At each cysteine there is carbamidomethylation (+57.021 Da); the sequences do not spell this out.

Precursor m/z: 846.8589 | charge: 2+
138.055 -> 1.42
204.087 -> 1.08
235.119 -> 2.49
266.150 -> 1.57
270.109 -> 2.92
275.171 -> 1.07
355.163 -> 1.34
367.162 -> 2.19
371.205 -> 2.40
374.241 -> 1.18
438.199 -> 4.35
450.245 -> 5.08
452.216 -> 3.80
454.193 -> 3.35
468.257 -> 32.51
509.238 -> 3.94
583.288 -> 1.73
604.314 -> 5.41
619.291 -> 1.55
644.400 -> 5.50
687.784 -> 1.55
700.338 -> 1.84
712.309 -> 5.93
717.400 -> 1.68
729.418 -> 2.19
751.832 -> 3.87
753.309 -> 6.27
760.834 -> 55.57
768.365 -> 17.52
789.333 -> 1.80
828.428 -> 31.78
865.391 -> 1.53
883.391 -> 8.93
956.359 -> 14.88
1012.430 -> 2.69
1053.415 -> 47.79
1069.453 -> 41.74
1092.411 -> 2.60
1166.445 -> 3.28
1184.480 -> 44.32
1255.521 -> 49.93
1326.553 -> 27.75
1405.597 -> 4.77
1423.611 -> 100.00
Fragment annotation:
- 371.21: y3
- 468.26: y4
- 583.29: y5
- 768.37: y7
- 883.39: y8
- 1012.43: y9
- 1069.45: y10
- 1184.48: y11
- 1255.52: y12
- 1326.55: y13
- 1423.61: y14
- 712.31: y14^2
- 760.83: y15^2
- 270.11: b3
- 367.16: b4
- 438.20: b5
- 509.24: b6
- 450.25: y4-H2O
- 1405.60: y14-H2O
- 751.83: y15-H2O^2
- 235.12: int PH
- 266.15: int PPA
- 355.16: int PAAD
- 452.22: int PPAAD
Top hit: DGPPAADGEDGQDPHSK (0.99)
PTMs: none
Mass error: +0.5 ppm
Intensity explained: 76%
Cleavages seen: 12 of 16
Observed mass: 1691.703 Da
Specificity: one end was not made by the enzyme
Stretches of unproven order: D1-G2, G11-Q12, H15-K17

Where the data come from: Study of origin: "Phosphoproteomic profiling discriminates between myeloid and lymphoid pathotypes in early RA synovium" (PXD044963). Organism(s): Homo sapiens. Experimental condition: material: synovial tissue biopsy; clinical group: rheumatoid arthritis, lymphoid pathotype; treatment: none (treatment-naive); extract: total proteome. Proteolysis was carried out with trypsin. Instrument for these spectra: Q Exactive.